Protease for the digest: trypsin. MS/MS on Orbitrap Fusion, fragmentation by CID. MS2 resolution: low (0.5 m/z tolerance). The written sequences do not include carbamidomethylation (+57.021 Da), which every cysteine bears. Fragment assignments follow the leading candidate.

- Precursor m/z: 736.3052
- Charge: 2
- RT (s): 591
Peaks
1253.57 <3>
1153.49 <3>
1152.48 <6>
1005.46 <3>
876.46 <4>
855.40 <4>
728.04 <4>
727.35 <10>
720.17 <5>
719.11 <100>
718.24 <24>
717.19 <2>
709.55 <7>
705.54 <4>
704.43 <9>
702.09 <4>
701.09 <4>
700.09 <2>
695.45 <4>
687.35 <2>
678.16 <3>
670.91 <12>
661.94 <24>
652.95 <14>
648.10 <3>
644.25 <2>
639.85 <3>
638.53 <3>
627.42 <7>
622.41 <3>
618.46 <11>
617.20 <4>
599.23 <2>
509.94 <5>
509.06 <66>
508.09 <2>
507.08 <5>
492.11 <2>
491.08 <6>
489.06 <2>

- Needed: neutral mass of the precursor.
  From (m/z − 1.00728) × 2 we get 1470.596 Da.

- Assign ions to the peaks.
  m/z 661.94: b12-H2O 2+
m/z 670.91: b12 2+
m/z 618.46: b11-H2O 2+
m/z 727.35: precursor-H2O 2+
m/z 704.43: b6
m/z 1152.48: b10
m/z 855.40: y8
m/z 617.20: b5
m/z 876.46: b8
m/z 705.54: b6 M+1
m/z 1253.57: b11
m/z 1005.46: b9
m/z 687.35: b6-NH3
m/z 599.23: b5-H2O
m/z 489.06: b4

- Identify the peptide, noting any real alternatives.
    YHTSQSGDEM[Oxidation]TSL (99%)

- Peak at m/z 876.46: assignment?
  At m/z 876.46: b8, corresponding to the first 8 residues (YHTSQSGD), charge 1+.

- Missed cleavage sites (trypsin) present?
  Zero.